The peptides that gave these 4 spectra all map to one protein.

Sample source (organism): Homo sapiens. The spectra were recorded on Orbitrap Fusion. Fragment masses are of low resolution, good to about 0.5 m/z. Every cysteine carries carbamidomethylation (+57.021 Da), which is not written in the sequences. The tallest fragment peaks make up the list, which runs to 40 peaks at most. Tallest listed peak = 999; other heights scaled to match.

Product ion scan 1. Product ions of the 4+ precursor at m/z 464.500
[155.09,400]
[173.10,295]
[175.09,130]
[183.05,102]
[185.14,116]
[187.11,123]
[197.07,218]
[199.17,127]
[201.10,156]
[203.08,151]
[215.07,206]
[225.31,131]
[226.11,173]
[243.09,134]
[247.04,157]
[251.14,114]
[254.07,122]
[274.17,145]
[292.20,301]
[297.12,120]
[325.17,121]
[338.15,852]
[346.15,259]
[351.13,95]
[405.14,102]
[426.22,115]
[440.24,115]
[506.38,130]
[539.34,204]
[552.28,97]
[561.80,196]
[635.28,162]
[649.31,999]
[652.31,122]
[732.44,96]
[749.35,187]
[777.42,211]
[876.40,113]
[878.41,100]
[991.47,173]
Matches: {"VK[+8.0142]ELEEQLENETLHK[+8.0142]": "very high, 99%"}
Fragment annotation: 155.09 is y1 | 183.05 is b3(2+) | 203.08 is y3(2+) | 274.17 is y2-18 | 292.20 is y2 | 405.14 is y3 | 506.38 is y4 | 635.28 is y5 | 749.35 is y6 | 878.41 is y7 | 991.47 is y8

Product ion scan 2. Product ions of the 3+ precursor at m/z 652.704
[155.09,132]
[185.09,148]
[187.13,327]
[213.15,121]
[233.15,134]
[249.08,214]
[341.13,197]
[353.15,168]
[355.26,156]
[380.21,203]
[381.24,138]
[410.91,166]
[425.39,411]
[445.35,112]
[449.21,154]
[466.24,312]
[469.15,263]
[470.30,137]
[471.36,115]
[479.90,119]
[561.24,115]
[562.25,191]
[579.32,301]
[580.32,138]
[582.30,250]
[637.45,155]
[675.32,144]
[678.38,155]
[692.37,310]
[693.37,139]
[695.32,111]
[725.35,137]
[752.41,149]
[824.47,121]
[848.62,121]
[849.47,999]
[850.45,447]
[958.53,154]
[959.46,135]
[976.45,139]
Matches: {"QSHLLLQSSIPDQQLLK[+8.0142]": "very high, 99%"}
Fragment annotation: 155.09 is y1 | 353.15 is b3 | 381.24 is y3 | 410.91 is b7(2+) | 425.39 is y7(2+) | 445.35 is b8-18(2+) | 449.21 is b4-17 | 466.24 is b4 | 561.24 is b5-18 | 562.25 is b5-17 | 579.32 is b5 | 580.32 is b5 M+1 | 637.45 is y5 | 675.32 is b6-17 | 692.37 is b6 | 693.37 is b6 M+1 | 752.41 is y6 | 849.47 is y7 | 850.45 is y7 M+1

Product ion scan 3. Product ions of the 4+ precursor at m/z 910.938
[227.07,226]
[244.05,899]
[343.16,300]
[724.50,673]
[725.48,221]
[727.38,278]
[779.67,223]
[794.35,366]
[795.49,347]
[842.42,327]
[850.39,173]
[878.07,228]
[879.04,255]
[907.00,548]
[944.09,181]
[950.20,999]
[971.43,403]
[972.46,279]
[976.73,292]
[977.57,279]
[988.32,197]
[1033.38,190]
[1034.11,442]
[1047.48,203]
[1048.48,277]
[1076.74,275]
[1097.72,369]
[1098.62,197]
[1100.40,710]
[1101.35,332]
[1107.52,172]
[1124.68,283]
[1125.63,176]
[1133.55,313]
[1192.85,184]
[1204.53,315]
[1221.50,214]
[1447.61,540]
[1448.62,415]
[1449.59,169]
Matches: {"DQVAEK[+8.0142]DPTQHK[+8.0142]EDEGEIQPENK[+8.0142]EDSIENVR[+10.0083]": "very high, 99%"}
Fragment annotation: 227.07 is b2-17 | 244.05 is b2 | 343.16 is b3 | 724.50 is y12(2+) | 727.38 is y6 | 794.35 is b7 | 842.42 is y7 | 878.07 is y22-18(3+) or y22-17(3+) | 944.09 is y24-18(3+) or y24-17(3+) | 950.20 is y24(3+) | 971.43 is y8 | 972.46 is y8 M+1 | 976.73 is b17(2+) | 988.32 is y25(3+) | 1076.74 is y27(3+) | 1097.72 is b19(2+) | 1100.40 is y28(3+) | 1107.52 is y9 | 1124.68 is y19(2+) | 1133.55 is y29(3+) | 1192.85 is y20(2+) | 1204.53 is y10-17 | 1221.50 is y10 | 1447.61 is y12 | 1448.62 is y12 M+1

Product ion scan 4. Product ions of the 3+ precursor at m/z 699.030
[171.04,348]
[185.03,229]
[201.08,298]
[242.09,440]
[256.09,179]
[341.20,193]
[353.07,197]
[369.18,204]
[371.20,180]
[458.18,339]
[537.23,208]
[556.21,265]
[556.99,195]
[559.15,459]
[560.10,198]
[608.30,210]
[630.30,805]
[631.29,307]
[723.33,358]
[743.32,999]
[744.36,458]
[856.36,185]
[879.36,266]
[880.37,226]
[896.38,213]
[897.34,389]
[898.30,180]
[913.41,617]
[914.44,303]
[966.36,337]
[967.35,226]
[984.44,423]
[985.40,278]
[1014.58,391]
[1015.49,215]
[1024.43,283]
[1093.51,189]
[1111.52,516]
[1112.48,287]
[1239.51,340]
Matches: {"K[+8.0142]VTAEADSSSPTGILATSESK[+8.0142]": "very high, 99%"}
Fragment annotation: 242.09 is y2 | 353.07 is y3-18 or b7-18(2+) | 371.20 is y3 | 458.18 is y4 | 537.23 is b5 | 556.21 is y11(2+) | 559.15 is y5 | 560.10 is y5 M+1 | 608.30 is b6 | 630.30 is y6 | 631.29 is y6 M+1 | 723.33 is b7 | 743.32 is y7 | 856.36 is y8 | 879.36 is b9-18 | 896.38 is y9-17 | 897.34 is b9 | 898.30 is b9 M+1 | 913.41 is y9 | 914.44 is y9 M+1 | 966.36 is b10-18 | 967.35 is b10-18 M+1 | 984.44 is b10 | 985.40 is b10 M+1 | 1014.58 is y10 | 1015.49 is y10 M+1 | 1093.51 is y11-18 | 1111.52 is y11 | 1112.48 is y11 M+1 | 1239.51 is b13

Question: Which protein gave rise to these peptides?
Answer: Shootin-1 (SHTN1, A0MZ66).

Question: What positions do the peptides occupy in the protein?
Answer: QSHLLLQSSIPDQQLLK (248-264), VKELEEQLENETLHK (287-301), KVTAEADSSSPTGILATSESK (485-505), DQVAEKDPTQHKEDEGEIQPENKEDSIENVR (594-624).

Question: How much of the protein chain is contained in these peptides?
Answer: Residues covered: 84; residues in the protein: 631; coverage: 13%.